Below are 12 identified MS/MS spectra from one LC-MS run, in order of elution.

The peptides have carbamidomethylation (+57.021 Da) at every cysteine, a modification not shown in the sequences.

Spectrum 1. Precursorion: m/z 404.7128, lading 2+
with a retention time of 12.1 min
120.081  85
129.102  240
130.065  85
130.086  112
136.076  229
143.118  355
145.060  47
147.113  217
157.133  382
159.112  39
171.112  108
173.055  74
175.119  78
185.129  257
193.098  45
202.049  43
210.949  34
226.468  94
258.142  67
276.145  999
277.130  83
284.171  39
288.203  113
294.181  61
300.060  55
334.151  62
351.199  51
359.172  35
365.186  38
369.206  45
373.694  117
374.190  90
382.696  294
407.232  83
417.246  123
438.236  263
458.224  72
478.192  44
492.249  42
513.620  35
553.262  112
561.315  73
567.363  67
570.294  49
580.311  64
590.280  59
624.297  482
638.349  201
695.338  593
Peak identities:
120.081,F immonium
129.102,y1-H2O
130.086,y1-NH3
147.113,y1
157.133,a2
185.129,b2
277.130,y5++
294.181,y2
351.199,y3
438.236,y4
458.224,b5
553.262,y5
624.297,y6
695.338,y7
Peptide: LAADSGFK
Match confidence: 99%
Bond coverage: 7 of 7

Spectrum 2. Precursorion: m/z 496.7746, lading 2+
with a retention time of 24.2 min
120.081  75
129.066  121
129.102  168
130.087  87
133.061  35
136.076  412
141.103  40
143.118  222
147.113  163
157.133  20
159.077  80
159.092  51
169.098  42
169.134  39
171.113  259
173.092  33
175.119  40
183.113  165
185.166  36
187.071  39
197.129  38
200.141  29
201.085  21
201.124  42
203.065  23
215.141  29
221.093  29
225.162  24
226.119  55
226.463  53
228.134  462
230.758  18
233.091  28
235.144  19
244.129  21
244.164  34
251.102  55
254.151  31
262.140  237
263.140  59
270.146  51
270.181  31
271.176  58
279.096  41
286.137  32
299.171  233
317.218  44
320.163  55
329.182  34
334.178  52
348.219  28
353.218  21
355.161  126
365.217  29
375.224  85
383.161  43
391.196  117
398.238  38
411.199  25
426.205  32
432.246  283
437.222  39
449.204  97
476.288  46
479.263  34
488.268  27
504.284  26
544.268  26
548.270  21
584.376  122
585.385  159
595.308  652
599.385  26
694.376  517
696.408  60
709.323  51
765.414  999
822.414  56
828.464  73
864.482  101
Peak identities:
129.066,b2
129.102,y1-H2O
130.087,y1-NH3
136.076,Y immonium
143.118,int(AV-CO)
147.113,y1
171.113,int(AV)
200.141,a3
221.093,int(YG)
228.134,b3
235.144,int(VY-CO)
244.129,y2-H2O
262.140,y2
263.140,int(VY)
270.181,int(VAV)
271.176,a4
299.171,b4
320.163,int(VYG)
334.178,int(AVY)
375.224,y3
391.196,int(AVYG)
398.238,b5
432.246,y4
449.204,int(YGID)
595.308,y5
694.376,y6
765.414,y7
864.482,y8
Peptide: GAVAVYGIDK
Match confidence: 99%
Bond coverage: 8 of 9

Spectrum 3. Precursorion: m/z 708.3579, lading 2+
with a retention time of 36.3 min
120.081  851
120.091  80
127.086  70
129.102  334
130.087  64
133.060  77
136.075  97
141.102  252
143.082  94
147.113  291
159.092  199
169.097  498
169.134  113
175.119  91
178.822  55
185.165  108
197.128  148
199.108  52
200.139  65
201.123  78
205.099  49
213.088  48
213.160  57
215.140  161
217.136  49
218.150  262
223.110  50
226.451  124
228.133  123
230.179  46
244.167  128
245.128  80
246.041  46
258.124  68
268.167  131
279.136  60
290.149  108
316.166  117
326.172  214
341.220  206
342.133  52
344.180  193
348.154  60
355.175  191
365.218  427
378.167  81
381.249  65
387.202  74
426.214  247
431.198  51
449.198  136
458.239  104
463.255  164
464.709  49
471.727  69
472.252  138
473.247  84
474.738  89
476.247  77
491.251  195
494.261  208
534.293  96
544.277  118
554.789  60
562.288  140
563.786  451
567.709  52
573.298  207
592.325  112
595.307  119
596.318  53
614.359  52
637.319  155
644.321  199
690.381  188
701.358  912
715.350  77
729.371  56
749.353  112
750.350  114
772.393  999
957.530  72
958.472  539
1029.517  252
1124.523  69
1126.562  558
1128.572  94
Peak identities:
120.081,F immonium
141.102,int(PA-CO)
143.082,b2
159.092,W immonium
169.097,int(PA)
175.119,y1
199.108,int(TP)
245.128,int(FP)
258.124,int(AW)
290.149,b3
316.166,int(AFP)
355.175,int(PAW)
387.202,b4
426.214,int(PAWA)
458.239,b5
472.252,y4
563.786,y11++
573.298,y5
637.319,y12++
644.321,b6
701.358,y7
715.350,b7
958.472,y9
1029.517,y10
1126.562,y11
Peptide: AAFPAWAGATPAER
Match confidence: 99%
Bond coverage: 9 of 13

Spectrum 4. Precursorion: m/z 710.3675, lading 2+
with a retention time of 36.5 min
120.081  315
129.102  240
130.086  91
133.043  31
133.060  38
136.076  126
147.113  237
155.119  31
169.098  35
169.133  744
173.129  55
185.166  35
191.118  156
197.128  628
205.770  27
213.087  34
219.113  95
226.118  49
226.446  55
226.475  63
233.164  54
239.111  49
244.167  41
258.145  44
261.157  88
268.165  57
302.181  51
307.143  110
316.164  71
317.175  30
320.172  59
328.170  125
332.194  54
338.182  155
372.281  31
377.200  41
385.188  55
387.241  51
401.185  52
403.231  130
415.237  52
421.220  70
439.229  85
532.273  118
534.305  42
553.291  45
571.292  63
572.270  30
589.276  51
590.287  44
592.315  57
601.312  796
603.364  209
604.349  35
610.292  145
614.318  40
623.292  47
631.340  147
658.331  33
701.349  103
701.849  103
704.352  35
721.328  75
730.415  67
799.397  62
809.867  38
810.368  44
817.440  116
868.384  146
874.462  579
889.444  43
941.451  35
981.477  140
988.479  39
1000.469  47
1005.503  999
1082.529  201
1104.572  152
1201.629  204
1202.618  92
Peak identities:
120.081,F immonium
129.102,y1-H2O
130.086,y1-NH3
147.113,y1
169.098,int(AP)
169.133,int(PV-CO)
191.118,a2
197.128,int(PV)
219.113,b2
261.157,y2
268.165,int(APV)
316.164,b3
328.170,int(PVM)
332.194,y3
385.188,int(PVMG)
387.241,a4
403.231,y4
415.237,b4
532.273,y5
571.292,int(PVMGSV)
592.315,y12-H2O++
601.312,y12++
614.318,y6-NH3
631.340,y6
701.849,precursor-NH3++
730.415,y7
817.440,y8
874.462,y9
988.479,y10-NH3
1005.503,y10
1104.572,y11
1201.629,y12
Peptide: FAPVMGSVVEAANK
Match confidence: 99%
Bond coverage: 12 of 13
Likely also present: SLHTLFGDELCK, charge 2, m/z 710.35; its peaks: y2 307.143, b3 338.182, b4 439.229, y7 868.384, y8 981.477, b9 1000.469

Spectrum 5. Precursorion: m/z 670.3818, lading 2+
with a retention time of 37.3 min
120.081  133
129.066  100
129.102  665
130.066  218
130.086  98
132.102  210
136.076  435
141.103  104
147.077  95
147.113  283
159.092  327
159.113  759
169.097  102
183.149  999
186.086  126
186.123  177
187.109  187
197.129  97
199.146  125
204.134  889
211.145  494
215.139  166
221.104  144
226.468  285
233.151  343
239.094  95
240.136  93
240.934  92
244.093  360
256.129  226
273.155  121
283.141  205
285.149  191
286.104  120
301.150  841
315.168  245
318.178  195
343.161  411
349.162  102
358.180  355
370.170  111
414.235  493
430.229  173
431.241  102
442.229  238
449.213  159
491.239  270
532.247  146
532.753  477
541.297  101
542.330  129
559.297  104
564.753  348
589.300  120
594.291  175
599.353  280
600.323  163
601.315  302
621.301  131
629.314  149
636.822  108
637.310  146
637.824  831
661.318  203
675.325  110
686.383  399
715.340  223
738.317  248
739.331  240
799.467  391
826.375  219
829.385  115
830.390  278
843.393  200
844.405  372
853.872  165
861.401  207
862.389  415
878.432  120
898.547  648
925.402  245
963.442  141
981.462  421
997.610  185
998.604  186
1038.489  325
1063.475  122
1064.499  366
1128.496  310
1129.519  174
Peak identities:
129.066,b2
129.102,y1-H2O
130.086,y1-NH3
147.113,y1
186.086,int(GAG)
186.123,y2-H2O
187.109,y2-NH3
204.134,y2
244.093,b3
315.168,y4-NH3
343.161,b4
414.235,a5
442.229,b5
541.297,b6
542.330,y6
599.353,y7
686.383,y8
799.467,y9
997.610,y11
Peptide: AGDVVVLSGPLGAGK
Match confidence: 99%
Bond coverage: 10 of 14

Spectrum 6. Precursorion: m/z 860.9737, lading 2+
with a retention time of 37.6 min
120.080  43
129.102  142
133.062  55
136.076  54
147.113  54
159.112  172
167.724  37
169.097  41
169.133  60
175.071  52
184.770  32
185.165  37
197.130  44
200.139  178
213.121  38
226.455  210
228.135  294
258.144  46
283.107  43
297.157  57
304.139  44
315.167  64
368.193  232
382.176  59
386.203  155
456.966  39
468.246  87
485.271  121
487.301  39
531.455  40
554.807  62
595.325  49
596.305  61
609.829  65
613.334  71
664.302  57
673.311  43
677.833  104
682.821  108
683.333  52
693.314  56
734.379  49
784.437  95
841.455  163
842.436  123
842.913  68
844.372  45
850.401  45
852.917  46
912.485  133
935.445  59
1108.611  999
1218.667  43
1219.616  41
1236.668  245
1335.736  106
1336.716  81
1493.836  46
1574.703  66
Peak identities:
169.097,int(PA)
169.133,int(PV-CO)
197.130,int(PV)
200.139,a2
228.135,b2
258.144,int(SAV)
297.157,b3-H2O
315.167,b3
368.193,b4-H2O
386.203,b4
468.246,b5-NH3
485.271,b5
487.301,y5
554.807,y12++
595.325,b6-H2O
596.305,b6-NH3
609.829,y13-H2O++
613.334,b6
784.437,y8
841.455,y9
912.485,y10
1108.611,y12
1218.667,y13-H2O
1236.668,y13
1335.736,y14
Peptide: NLSAVQPVAGPAELAAGR
Match confidence: 99%
Bond coverage: 9 of 17

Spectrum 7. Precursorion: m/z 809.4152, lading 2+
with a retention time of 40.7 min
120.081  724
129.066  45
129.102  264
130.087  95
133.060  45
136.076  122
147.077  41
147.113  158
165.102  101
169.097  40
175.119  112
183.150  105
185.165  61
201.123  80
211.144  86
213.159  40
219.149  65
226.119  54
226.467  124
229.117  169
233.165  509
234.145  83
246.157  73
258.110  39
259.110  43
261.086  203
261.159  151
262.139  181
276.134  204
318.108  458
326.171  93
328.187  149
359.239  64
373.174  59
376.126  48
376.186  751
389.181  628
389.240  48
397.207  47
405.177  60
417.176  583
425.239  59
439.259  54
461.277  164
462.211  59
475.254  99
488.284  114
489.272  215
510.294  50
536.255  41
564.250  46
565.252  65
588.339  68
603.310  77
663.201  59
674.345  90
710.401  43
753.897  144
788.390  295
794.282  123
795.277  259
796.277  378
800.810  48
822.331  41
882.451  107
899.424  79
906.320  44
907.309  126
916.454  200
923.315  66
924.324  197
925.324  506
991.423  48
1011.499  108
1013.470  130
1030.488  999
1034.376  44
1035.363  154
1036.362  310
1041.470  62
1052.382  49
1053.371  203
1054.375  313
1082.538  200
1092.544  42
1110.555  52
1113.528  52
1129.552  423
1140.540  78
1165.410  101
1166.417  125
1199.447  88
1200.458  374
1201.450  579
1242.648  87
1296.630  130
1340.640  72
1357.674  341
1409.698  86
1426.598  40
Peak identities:
120.081,F immonium
175.119,y1
233.165,a2
246.157,y2
261.159,b2
328.187,int(DLV)
359.239,y3
376.186,b3
461.277,a4
488.284,y4
489.272,b4
588.339,b5
603.310,y5
674.345,y6
788.390,y7
899.424,y8-NH3
916.454,y8
1013.470,y9-NH3
1030.488,y9
1113.528,b10-NH3
1129.552,y10
1242.648,y11
1340.640,y12-NH3
1357.674,y12
Peptide: FIDLVNQNADELAR
Match confidence: 99%
Bond coverage: 12 of 13

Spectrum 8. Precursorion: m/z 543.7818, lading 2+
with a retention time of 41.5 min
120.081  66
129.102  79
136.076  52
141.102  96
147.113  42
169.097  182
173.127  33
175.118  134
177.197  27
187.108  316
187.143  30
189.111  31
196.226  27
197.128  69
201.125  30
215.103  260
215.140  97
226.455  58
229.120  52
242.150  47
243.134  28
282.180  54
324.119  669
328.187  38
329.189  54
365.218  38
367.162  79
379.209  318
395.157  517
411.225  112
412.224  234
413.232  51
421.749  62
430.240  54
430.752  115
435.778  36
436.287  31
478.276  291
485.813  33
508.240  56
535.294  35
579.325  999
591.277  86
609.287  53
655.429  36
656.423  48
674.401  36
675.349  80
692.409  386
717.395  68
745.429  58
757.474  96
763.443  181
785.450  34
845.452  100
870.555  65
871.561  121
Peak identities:
120.081,F immonium
141.102,int(PA-CO)
169.097,int(PA)
173.127,int(TV-CO)
175.118,y1
187.143,int(LT-CO)
197.128,int(LT-H2O)
201.125,int(TV)
215.140,int(LT)
282.180,int(PAL)
324.119,b3
367.162,a4
379.209,y3
395.157,b4
421.749,y8-H2O++
430.752,y8++
478.276,y4
508.240,b5
579.325,y5
591.277,b6-H2O
609.287,b6
674.401,y6-H2O
692.409,y6
745.429,y7-H2O
763.443,y7
Peptide: (pyro)-QDPALTVGFR
Match confidence: 99%
Bond coverage: 7 of 9

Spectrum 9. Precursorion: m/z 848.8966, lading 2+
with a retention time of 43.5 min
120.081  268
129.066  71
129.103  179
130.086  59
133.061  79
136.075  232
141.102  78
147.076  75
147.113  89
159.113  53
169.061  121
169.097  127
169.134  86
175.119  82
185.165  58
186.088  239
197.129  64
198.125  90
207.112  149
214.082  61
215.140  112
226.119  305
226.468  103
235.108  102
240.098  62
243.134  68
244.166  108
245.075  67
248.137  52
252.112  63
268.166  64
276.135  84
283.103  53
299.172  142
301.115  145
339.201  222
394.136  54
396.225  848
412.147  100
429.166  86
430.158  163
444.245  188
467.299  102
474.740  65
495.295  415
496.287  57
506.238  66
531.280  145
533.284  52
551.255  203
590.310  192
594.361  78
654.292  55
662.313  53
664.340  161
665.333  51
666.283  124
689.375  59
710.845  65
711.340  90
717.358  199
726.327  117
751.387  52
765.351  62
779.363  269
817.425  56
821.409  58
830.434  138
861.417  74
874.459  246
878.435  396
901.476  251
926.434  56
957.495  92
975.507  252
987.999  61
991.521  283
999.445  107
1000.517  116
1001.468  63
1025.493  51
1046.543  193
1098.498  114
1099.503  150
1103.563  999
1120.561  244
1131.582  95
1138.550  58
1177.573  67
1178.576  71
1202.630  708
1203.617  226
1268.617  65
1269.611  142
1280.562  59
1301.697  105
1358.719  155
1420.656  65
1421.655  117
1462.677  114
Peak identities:
129.103,y1-H2O
130.086,y1-NH3
136.075,Y immonium
147.113,y1
207.112,a2
235.108,b2
444.245,y4
531.280,y5
717.358,y6
830.434,y7
901.476,y8
1131.582,y10
1462.677,y13
Peptide: YASDEMVAIWSPEAK
Match confidence: 90%
Bond coverage: 8 of 14

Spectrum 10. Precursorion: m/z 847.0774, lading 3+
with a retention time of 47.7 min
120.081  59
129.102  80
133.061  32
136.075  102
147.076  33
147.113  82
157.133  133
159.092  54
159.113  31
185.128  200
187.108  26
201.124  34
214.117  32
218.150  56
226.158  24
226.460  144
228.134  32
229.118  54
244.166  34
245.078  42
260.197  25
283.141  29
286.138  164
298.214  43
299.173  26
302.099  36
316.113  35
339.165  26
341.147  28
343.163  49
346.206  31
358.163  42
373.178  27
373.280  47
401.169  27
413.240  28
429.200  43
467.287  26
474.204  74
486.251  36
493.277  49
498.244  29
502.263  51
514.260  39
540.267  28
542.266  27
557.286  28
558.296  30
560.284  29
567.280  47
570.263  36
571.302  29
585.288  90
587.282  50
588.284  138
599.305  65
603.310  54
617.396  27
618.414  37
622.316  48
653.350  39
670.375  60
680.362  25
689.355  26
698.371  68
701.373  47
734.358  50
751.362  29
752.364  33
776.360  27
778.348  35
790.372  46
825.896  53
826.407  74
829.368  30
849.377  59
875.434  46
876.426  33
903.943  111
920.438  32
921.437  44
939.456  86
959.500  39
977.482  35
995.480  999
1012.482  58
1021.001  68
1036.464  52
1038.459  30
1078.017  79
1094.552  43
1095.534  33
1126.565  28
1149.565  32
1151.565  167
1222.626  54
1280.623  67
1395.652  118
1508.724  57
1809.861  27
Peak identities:
129.102,y1-H2O
136.075,Y immonium
147.113,y1
159.092,W immonium
201.124,y2-NH3
218.150,y2
286.138,b3
557.286,y5-NH3
603.310,y10-NH3++
689.355,y6
790.372,b8
825.896,y15++
875.434,y7
903.943,y17++
939.456,y18++
1012.482,y8
1021.001,y19++
1078.017,y20++
1222.626,y10
Peptide: GDLVNYAGVAGDANPLHWDENIAK
Match confidence: 99%
Bond coverage: 13 of 23

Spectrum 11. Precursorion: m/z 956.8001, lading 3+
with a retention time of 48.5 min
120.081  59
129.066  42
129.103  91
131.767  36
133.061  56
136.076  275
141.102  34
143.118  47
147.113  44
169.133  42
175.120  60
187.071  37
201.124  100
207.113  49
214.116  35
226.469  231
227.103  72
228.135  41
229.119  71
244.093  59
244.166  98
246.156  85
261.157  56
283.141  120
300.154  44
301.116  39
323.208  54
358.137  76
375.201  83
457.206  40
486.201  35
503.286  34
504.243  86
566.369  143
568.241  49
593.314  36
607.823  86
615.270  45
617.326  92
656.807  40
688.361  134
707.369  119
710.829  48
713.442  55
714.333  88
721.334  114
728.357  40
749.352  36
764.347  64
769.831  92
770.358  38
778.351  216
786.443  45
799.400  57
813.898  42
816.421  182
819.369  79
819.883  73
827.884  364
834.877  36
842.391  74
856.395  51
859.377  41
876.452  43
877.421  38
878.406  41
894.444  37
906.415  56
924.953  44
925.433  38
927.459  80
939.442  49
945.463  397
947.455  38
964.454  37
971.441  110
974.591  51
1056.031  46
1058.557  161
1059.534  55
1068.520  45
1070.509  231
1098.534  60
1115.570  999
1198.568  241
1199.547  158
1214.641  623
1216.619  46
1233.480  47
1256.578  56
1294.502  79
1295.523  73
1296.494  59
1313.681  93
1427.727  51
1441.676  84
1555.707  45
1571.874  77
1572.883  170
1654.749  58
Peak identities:
136.076,Y immonium
175.120,y1
187.071,int(GE)
201.124,int(EV-CO)
207.113,a2
228.135,int(VQ)
229.119,int(EV)
244.093,int(EN)
246.156,y2
300.154,int(GIE)
301.116,int(GEN)
358.137,int(GGEN)
375.201,y3
504.243,y4
607.823,y11++
615.270,b5
617.326,y5
656.807,b12++
688.361,y6
714.333,b6
721.334,b13++
769.831,b14-NH3++
778.351,b14++
799.400,y7-NH3
816.421,y7
819.369,b15-NH3++
827.884,b15++
842.391,b7
877.421,b16++
927.459,y8-H2O
945.463,y8
971.441,b8
1058.557,y9
1070.509,b9
1098.534,y10-NH3
1115.570,y10
1198.568,b10
1214.641,y11
1555.707,b14
1654.749,b15
Peptide: AYGWHVQEVQGGENVVGIEQALEEAR
Match confidence: 99%
Bond coverage: 20 of 25

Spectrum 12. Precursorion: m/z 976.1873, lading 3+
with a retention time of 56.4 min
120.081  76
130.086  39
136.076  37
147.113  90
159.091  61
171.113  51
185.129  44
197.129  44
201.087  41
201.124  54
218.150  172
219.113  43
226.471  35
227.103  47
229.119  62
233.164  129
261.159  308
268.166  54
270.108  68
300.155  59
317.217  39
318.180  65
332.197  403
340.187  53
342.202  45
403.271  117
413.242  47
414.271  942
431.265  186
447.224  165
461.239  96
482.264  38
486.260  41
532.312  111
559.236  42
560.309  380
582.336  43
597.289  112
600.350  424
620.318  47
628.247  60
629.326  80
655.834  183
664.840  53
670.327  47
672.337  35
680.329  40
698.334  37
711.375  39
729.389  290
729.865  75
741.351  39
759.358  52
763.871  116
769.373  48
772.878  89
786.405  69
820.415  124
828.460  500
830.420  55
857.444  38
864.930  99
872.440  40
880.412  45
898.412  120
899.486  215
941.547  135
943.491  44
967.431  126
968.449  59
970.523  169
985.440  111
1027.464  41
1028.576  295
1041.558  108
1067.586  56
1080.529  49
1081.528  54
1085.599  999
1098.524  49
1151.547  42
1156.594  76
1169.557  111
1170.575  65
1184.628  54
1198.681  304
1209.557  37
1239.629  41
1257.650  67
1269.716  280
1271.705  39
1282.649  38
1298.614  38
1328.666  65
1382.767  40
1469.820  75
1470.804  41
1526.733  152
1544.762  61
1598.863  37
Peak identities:
120.081,F immonium
130.086,y1-NH3
147.113,y1
159.091,W immonium
171.113,int(AV)
185.129,int(LA)
197.129,int(PV)
201.087,int(AE)
201.124,y2-NH3
218.150,y2
219.113,int(FA)
227.103,int(EP)
229.119,int(VE)
233.164,a2
261.159,b2
268.166,int(PVA)
300.155,int(AVE)
317.217,y3
318.180,int(FAV)
332.197,b3
340.187,int(PEL)
342.202,int(IVE)
403.271,a4
414.271,y4
431.265,b4
447.224,int(FAVE)
482.264,int(PELAA)
532.312,a5
560.309,b5
597.289,int(PELAAD)
600.350,y5
711.375,y6-H2O
729.389,y6
786.405,b7
828.460,y7
899.486,b8
941.547,y8
943.491,y18++
970.523,b9
1028.576,y9
1041.558,b10
1067.586,y10-H2O
1085.599,y10
1156.594,b11
1198.681,y11
1239.629,b12-H2O
1269.716,y12
1328.666,b13
1469.820,y14
1526.733,b15-H2O
1598.863,y15
Peptide: IFAVEPELAADTAESLALGSIVEWPVAK
Match confidence: 99%
Bond coverage: 23 of 27

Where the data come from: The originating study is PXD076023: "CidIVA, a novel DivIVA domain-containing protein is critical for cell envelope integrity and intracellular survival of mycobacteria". FLAG immunoprecipitation from cell lysates; reduction with TCEP, alkylation with iodoacetamide, trypsin digestion 16 h at 37 °C, C18 cleanup; LC-MS/MS on Orbitrap, Proteome Discoverer results. Sample details: organism: Mycobacterium smegmatis; material: cell lysate immunoprecipitate; treatment: anti-FLAG pull-down; time: 12 h growth. The protein sample was treated with trypsin for digestion. Fragment spectra were generated by HCD and measured on orbitrap.